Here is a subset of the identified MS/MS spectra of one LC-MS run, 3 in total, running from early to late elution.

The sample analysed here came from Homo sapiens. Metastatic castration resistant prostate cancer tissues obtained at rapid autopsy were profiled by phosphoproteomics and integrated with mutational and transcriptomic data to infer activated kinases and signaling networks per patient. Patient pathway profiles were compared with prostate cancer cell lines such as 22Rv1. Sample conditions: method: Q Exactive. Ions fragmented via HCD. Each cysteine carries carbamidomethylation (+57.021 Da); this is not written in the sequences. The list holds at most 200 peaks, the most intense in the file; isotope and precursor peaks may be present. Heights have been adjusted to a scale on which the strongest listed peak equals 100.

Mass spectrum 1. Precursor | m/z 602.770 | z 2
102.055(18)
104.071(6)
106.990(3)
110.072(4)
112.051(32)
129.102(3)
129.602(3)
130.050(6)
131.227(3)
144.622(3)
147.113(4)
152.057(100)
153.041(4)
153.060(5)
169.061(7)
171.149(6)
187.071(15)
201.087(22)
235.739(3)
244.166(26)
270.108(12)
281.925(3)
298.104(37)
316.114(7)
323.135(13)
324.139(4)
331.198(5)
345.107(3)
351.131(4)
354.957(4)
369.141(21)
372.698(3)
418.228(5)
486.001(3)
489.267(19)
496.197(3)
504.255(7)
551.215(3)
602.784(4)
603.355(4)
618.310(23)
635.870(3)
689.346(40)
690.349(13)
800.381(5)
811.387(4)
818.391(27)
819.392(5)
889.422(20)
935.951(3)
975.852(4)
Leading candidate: EGEAEAEASSPK (confidence 99%)
Share of listed intensity explained: 55% | Stretches of unproven order: E1-G2
What each peak is:
102.055: a1+
129.102: y1-H2O+
147.113: y1+
169.061: b2-H2O+
187.071: b2+
201.087: internal EA
244.166: y2+
298.104: b3-H2O+
316.114: b3+
331.198: y3+
369.141: b4-H2O+
418.228: y4+
489.267: y5+
618.310: y6+
689.346: y7+
690.349: y7+ iso1
800.381: y8-H2O+
818.391: y8+
819.392: y8+ iso1
889.422: y9+

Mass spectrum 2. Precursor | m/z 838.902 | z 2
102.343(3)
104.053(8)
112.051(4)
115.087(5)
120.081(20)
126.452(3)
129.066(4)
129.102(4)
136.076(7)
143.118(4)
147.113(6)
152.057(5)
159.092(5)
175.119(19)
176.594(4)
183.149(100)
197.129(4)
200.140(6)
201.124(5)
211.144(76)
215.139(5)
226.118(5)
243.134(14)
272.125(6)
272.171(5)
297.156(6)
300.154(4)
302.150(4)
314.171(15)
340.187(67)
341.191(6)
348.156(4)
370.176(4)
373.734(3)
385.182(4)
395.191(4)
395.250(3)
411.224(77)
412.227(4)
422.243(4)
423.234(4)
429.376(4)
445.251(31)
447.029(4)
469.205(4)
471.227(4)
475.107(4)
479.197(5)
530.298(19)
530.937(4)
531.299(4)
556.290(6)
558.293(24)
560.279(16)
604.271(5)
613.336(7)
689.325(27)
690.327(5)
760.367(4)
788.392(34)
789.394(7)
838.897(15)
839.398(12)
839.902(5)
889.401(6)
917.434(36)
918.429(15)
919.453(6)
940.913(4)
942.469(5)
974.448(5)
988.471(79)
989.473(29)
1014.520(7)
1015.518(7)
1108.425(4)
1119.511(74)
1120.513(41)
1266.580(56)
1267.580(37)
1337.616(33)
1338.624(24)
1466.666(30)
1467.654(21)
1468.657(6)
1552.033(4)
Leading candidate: PLEAFMAEVEDQAAR (confidence 99%)
Share of listed intensity explained: 71% | Stretches of unproven order: P1-L2, M6-A7, V9-E10, Q12-A14
What each peak is:
104.053: Imm-M
120.081: Imm-F
175.119: y1+
183.149: a2+
211.144: b2+
215.139: internal LE-CO
243.134: internal LE
300.154: internal AEV
314.171: internal LEA
340.187: b3+
341.191: b3+ iso1
348.156: internal EAF
411.224: b4+
412.227: b4+ iso1
445.251: y4+
479.197: internal EAFM
530.298: a5+
531.299: a5+ iso1
558.293: b5+
560.279: y5+
760.367: b7+
788.392: y7+
789.394: y7+ iso1
838.897: parent++
839.398: parent++ iso1
839.902: parent++ iso2
917.434: y8+
918.429: y8+ iso1
1119.511: y10+
1120.513: y10+ iso1
1266.580: y11+
1267.580: y11+ iso1
1337.616: y12+
1338.624: y12+ iso1
1466.666: y13+

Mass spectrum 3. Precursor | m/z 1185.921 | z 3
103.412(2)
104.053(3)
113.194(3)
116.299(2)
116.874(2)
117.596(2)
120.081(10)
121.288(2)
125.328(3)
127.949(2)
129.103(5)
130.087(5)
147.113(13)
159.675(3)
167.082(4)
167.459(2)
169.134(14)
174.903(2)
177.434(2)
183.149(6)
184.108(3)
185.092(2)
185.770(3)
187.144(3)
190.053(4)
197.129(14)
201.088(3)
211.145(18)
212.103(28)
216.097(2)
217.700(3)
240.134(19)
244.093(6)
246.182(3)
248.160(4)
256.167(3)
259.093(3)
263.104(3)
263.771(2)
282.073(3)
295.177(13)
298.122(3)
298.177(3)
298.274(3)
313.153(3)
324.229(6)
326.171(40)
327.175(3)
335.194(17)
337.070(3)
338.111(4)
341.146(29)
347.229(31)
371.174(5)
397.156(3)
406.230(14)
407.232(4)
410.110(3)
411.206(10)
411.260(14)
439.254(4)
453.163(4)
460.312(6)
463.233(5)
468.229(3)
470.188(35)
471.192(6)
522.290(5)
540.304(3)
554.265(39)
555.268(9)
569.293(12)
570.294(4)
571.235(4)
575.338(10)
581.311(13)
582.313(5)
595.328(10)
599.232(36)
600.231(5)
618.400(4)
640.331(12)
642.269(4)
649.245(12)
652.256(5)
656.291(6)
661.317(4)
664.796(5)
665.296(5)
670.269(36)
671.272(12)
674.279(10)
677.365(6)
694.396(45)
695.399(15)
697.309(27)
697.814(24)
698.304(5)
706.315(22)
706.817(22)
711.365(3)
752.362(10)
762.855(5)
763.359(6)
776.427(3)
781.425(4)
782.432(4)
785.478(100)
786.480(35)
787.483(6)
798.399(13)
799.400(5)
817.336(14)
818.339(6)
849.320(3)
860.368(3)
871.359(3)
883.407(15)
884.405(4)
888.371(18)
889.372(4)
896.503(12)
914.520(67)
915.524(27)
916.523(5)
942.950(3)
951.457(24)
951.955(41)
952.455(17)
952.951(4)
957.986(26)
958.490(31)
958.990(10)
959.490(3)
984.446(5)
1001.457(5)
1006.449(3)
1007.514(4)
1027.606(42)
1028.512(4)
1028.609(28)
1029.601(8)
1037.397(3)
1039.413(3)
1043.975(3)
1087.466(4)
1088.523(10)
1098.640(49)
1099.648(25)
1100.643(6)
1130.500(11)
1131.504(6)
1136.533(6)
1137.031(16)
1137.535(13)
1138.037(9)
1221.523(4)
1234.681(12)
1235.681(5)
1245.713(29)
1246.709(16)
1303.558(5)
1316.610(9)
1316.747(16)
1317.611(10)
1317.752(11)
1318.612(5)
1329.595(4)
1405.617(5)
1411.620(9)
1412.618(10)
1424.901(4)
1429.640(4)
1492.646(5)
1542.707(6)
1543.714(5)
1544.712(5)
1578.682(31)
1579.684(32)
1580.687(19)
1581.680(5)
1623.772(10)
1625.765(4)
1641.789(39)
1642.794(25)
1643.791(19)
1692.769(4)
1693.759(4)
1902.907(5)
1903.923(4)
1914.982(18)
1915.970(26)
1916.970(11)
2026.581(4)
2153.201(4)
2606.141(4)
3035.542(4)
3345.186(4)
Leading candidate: PVEPMPTMTDQTTLVPNEEEAFALEPIDITVK (confidence 99%)
Share of listed intensity explained: 57% | Stretches of unproven order: P1-V2, P4-M5, P6-T7, D10-T13, P16-E20, P26-I27
What each peak is:
104.053: Imm-M
120.081: Imm-F
129.103: y1-H2O+
130.087: y1-NH3+
147.113: y1+
169.134: a2+
183.149: internal PI-CO
184.108: internal PN-CO
197.129: b2+
201.088: internal EA
211.145: internal PI
212.103: internal PN
216.097: internal DQ-CO
244.093: internal DQ
246.182: y2+
259.093: internal EE
298.177: a3+
326.171: b3+
327.175: b3+ iso1
341.146: internal PNE
347.229: y3+
411.260: internal TLVP
439.254: internal PIDI
460.312: y4+
470.188: internal PNEE
471.192: internal PNEE iso1
540.304: internal PIDIT
554.265: b5+
555.268: b5+ iso1
575.338: y5+
599.232: internal PNEEE
600.231: internal PNEEE iso1
670.269: internal PNEEEA
671.272: internal PNEEEA iso1
674.279: internal PTMTDQ
752.362: b7+
785.478: y7+
786.480: y7+ iso1
787.483: y7+ iso2
883.407: b8+
884.405: b8+ iso1
896.503: y8-H2O+
914.520: y8+
915.524: y8+ iso1
916.523: y8+ iso2
957.986: y17++
958.490: y17++ iso1
958.990: y17++ iso2
959.490: y17++ iso3
984.446: b9+
1007.514: y18++
1027.606: y9+
1028.609: y9+ iso1
1098.640: y10+
1099.648: y10+ iso1
1100.643: y10+ iso2
1245.713: y11+
1246.709: y11+ iso1
1316.747: y12+
1317.752: y12+ iso1
1411.620: b13-H2O+
1412.618: b13-NH3+
1429.640: b13+
1542.707: b14+
1543.714: b14+ iso1
1544.712: b14+ iso2
1623.772: b15-H2O+
1641.789: b15+
1642.794: b15+ iso1
1643.791: b15+ iso2
1914.982: y17+
1915.970: y17+ iso1
1916.970: y17+ iso2